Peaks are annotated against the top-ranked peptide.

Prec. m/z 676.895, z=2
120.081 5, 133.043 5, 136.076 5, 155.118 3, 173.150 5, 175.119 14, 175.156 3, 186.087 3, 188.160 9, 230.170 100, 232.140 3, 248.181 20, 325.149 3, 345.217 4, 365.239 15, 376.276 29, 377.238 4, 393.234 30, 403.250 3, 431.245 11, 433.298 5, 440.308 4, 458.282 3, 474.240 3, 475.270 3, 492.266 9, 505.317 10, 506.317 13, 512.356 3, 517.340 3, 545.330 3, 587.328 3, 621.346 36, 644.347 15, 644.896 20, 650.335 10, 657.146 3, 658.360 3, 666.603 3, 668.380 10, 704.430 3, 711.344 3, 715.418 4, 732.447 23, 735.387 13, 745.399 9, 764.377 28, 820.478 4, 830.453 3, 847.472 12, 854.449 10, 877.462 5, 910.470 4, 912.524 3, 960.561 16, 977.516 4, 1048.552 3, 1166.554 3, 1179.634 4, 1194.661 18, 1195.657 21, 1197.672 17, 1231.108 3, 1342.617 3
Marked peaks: y1 +K[TMT6plex] at 376.276, y2 +E at 505.317, y4 +NL at 732.447, y5 +D at 847.472, y6 +I at 960.561, b1 +[TMT6plex]-Y at 393.234, b2 +I at 506.317, b3 +D at 621.346, b4 +N at 735.387, b6 +LE at 977.516, y4-NH3 at 715.418, a1 at 365.239, precursor-NH3++ at 668.380, imm Y at 136.076, intact tag at 230.170
Interpretation: [TMT6plex]-YIDNLEK[TMT6plex] [almost certain, 99%]
PTMs: a TMT 6/10/11-plex tag on the N-terminus and a TMT 6/10/11-plex tag on K7 | Theoretical neutral mass: 1351.7753 Da | Explained intensity: 49% | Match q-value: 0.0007 | Source protein: Integrin alpha-6 (ITGA6, P23229) | Species: Homo sapiens | Stretches of unproven order: none

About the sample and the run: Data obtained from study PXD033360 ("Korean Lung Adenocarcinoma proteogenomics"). Species sampled: Homo sapiens. Sample conditions: material: lung tissue; clinical group: never-smoker lung adenocarcinoma without EGFR or ALK alteration; extract: tryptic peptides, high-pH reversed-phase fraction, global proteome; fraction: 12. Peptides were produced with trypsin as the protease. Acquisition: HCD on Q Exactive.